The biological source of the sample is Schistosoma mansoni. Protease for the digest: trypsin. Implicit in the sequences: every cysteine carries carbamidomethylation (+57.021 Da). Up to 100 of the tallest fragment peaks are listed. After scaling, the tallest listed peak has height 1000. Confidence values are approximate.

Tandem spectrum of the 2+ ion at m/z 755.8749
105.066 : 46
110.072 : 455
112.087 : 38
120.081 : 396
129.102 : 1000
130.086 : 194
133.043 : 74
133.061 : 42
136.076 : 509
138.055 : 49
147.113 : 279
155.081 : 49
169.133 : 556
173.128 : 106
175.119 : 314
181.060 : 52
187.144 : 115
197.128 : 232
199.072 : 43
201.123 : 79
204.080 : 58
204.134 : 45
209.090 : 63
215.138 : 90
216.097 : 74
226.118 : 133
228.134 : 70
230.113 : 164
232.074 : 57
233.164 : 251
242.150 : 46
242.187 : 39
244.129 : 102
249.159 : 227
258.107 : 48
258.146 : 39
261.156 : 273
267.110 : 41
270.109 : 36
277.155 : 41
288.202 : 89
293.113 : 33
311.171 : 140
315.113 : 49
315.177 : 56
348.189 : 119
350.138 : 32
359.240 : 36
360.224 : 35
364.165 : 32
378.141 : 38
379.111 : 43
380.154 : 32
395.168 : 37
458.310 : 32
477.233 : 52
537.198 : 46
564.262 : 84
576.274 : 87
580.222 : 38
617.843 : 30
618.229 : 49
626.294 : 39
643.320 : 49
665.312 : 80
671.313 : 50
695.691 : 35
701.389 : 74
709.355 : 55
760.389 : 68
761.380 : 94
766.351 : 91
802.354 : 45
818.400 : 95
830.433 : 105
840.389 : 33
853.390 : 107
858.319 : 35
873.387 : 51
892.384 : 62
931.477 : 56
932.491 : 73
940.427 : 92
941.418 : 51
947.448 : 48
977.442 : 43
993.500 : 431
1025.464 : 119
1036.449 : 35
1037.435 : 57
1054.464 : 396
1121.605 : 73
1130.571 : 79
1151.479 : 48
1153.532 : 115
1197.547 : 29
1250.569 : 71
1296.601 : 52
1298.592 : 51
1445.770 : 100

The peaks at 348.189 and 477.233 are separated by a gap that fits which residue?
The two peaks differ by 129.044; this matches glutamate (E), residue mass 129.043.

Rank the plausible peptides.
LFPVNSSTTSESNK
Confidence: confident, 99%

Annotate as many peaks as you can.
mz,ion
147.113,y1
348.189,y3
477.233,y4
564.262,y5
665.312,y6
766.351,y7
853.390,y8
940.427,y9
1054.464,y10
1153.532,y11
261.156,b2
1250.569,b12
129.102,y1-18
130.086,y1-17
244.129,y2-17
1036.449,y10-18
1037.435,y10-17
233.164,a2
311.171,internal PVN
120.081,imm F

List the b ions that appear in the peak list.
b2 and b12.

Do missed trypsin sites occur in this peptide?
Missed cleavages: none.